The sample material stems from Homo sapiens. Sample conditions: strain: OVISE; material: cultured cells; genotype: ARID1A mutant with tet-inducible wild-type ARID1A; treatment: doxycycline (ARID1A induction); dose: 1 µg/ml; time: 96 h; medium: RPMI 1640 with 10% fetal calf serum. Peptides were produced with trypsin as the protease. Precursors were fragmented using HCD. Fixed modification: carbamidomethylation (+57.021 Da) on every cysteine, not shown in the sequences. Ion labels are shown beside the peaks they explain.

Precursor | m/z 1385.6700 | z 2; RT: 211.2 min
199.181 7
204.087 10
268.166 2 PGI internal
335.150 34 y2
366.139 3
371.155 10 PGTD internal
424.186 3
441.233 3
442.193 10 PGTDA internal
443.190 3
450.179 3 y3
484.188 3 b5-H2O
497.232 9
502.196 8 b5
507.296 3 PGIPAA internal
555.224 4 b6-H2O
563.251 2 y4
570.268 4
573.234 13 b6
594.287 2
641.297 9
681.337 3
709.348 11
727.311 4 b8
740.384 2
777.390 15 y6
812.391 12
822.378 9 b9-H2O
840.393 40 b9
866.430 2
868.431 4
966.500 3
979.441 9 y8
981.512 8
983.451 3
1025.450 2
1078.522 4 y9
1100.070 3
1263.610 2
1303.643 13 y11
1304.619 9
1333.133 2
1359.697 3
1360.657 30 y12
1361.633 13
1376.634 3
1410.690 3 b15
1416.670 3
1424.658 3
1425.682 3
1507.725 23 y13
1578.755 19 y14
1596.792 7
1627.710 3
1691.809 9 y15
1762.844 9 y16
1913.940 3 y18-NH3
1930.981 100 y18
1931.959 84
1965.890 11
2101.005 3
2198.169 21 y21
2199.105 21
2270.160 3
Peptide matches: {"MPGTDAPGIPAALAFGPQVSDTLLDCR": "near certain, 99%"}
Modifications: only the fixed ones | Precursor error: -7.6 ppm | Source protein: Dynactin subunit 1 (DCTN1, Q14203) | Location: 805-831 | Species: Homo sapiens | Measured neutral mass: 2769.325 Da